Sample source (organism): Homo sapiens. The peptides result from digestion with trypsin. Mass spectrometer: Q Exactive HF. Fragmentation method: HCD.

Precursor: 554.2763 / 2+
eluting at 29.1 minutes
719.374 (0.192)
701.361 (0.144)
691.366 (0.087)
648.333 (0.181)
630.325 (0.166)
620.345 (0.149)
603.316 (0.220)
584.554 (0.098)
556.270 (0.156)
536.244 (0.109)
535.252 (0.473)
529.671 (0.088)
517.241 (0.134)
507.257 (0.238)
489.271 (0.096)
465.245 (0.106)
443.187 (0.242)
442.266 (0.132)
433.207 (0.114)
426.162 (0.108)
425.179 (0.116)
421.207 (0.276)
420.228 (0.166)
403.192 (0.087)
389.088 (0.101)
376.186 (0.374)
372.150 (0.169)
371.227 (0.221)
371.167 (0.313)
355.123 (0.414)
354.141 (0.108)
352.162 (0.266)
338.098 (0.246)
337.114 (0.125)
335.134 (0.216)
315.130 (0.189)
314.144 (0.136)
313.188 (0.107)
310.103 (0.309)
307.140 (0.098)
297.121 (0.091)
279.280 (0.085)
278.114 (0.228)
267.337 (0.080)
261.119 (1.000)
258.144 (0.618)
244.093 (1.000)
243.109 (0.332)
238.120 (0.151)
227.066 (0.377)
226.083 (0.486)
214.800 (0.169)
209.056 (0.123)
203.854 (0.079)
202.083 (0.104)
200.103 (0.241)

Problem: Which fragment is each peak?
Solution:
243.109	y2-H2O
244.093	y2-NH3
261.119	y2
278.114	b3
307.140	a4
313.188	LAQ internal
314.144	AQN internal
335.134	b4
371.167	y3-H2O
371.227	GK(lac)L internal
372.150	y3-NH3
421.207	YGK(lac) internal
442.266	GK(lac)LA internal
443.187	y4-NH3
507.257	a5
517.241	b5-H2O
535.252	b5
556.270	y5-NH3
620.345	a6
630.325	b6-H2O
648.333	b6
701.361	b7-H2O
719.374	b7

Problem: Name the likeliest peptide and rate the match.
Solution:
* GGYGK(lac)LAQNQ [probable, 90%]